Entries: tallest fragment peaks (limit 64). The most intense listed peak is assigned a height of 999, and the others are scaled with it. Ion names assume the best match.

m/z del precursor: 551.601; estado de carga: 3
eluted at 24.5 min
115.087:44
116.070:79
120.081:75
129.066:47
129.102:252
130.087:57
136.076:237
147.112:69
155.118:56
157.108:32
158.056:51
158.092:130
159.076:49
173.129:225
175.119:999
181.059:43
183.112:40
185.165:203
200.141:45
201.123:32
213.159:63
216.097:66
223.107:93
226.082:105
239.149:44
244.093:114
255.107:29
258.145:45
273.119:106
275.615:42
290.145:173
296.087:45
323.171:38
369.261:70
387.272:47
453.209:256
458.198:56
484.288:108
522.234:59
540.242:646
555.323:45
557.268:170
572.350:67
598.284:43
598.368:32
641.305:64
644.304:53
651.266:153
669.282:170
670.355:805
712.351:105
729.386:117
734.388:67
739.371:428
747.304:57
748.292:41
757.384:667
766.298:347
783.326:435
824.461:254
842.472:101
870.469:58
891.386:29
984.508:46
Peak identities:
175.119: y1
290.145: y2
453.209: y3
540.242: y4
669.282: y5
783.326: y6
213.159: b2
369.261: b3
484.288: b4
555.323: b5
670.355: b6
757.384: b7
870.469: b8
984.508: b9
157.108: y1-H2O
158.092: y1-NH3
273.119: y2-NH3
522.234: y4-H2O
651.266: y5-H2O
766.298: y6-NH3
739.371: b7-H2O
185.165: a2
729.386: a7
842.472: a8
173.129: int SL-CO
183.112: int SL-H2O
201.123: int SL
216.097: int NE-CO
226.082: int NE-H2O
244.093: int NE
458.198: int RDAD
136.076: imm. Y
Top hit: IVRDADSLNESYDR
Probability: 99%
Theoretical neutral mass: 1651.7802 Da; Cleavages seen: 12 of 13; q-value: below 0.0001; Protein: Pyruvate carboxylase (pyc, A0A0B6AIT7); Measured neutral mass: 1651.781 Da; Order not fixed by the main ion series: I1-V2

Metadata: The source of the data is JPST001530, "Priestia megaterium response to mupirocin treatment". Origin (species): Priestia megaterium NBRC 15308 = ATCC 14581. Sample details: strain: NBRC 15308 (ATCC 14581). Proteins were cut into peptides with trypsin. The experiment used Q Exactive as its mass spectrometer.